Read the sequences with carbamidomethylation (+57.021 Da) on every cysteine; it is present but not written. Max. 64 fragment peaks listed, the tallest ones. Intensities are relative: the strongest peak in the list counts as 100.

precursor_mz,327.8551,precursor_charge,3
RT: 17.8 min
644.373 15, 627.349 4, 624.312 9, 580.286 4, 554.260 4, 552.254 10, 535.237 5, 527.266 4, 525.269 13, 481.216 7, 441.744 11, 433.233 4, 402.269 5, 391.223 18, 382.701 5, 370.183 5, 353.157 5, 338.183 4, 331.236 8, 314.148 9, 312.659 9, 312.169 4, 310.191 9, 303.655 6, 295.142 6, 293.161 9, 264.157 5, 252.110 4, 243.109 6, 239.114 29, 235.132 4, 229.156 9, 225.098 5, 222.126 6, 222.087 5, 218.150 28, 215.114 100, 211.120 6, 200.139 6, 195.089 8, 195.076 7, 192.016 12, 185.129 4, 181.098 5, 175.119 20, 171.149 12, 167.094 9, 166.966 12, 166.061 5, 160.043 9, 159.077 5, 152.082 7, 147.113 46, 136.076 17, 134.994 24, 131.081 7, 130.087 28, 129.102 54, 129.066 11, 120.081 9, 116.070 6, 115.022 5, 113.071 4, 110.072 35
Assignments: 147.113 (y(1)), 218.150 (y(2)), 331.236 (y(3)), 402.269 (y(4)), 644.373 (y(6)), 391.223 (y(7)++), 441.744 (y(8)++), 338.183 (b(3)), 580.286 (b(5)), 129.102 (y(1)-H2O), 130.087 (y(1)-NH3), 200.139 (y(2)-H2O), 627.349 (y(6)-NH3), 433.233 (y(8)-NH3++), 310.191 (a(3)), 314.148 (int. NQA), 353.157 (int. THN), 481.216 (int. THNQ), 110.072 (imm(H))
Interpretation: VTHNQALAK
Confidence: very high, 99%
Molecular formula: C42H72N14O13 | Error: +3.2 ppm | Bond coverage: 7 of 8 | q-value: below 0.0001 | Protein: GB1/RHD3-type G domain-containing protein (101737960, A0A8R2ANI8) | Position in protein: 365-373 | Observed mass: 980.543 Da

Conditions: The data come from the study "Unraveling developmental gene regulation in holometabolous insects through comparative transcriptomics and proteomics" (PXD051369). The sample material stems from Bombyx mori. Sample details: material: whole animal; time: pupa, day 3 post-pupation; stage: pupa. Proteolytic enzyme: trypsin. The spectra come from Orbitrap Exploris 480, and fragmentation was by HCD.